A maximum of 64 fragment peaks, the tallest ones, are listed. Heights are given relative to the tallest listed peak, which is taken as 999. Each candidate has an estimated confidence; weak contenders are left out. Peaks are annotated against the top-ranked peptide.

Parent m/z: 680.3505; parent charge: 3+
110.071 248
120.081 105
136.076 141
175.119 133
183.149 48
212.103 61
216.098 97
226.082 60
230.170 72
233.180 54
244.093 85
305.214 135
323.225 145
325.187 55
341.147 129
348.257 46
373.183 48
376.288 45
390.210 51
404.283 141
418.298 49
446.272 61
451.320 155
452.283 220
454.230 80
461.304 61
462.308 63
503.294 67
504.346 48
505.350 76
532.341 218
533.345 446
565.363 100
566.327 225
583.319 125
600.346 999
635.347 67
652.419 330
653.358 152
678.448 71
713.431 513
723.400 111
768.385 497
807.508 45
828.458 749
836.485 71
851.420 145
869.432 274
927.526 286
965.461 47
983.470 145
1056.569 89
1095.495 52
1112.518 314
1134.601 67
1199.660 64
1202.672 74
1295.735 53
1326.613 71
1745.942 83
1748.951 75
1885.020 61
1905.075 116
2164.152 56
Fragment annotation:
175.119: y1
390.210: y3
503.294: y4
600.346: y5
713.431: y6
828.458: y7
927.526: y8
1056.569: y9
452.283: b1
566.327: b2
653.358: b3
768.385: b4
869.432: b5
983.470: b6
1112.518: b7
1326.613: b9
373.183: y3-NH3
583.319: y5-NH3
635.347: b3-H2O
851.420: b5-H2O
965.461: b6-H2O
1095.495: b7-NH3
216.098: int TN
226.082: int NE-H2O
244.093: int NE
325.187: int PLN
120.081: F immonium
305.214: tag ion
Match: [+304.2071]-FNSDTNEVDIPLNTR
Reliability: 0.99
Modified residues: a TMTpro tag on the N-terminus
Formula: C81[13C]7H140N22[15N]2O31
Backbone bonds with an ion: 13 of 14
Protein: Bone morphogenetic protein receptor type-1A (Bmpr1a, Q78EA7)
Protein positions: 387-401
Precursor neutral mass: 2038.030 Da

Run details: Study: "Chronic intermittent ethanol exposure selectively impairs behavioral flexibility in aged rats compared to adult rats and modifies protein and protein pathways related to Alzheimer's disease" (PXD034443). The specimen is from Rattus norvegicus. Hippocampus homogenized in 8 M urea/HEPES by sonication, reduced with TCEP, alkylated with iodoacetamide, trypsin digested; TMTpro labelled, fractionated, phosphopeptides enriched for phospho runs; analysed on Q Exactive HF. Sample details: material: hippocampus; time: aged (70 weeks old at start); tmt mix: ethanol gavage and water gavage rats; fraction: 19. Proteins were proteolysed with trypsin. Instrument for these spectra: Q Exactive HF.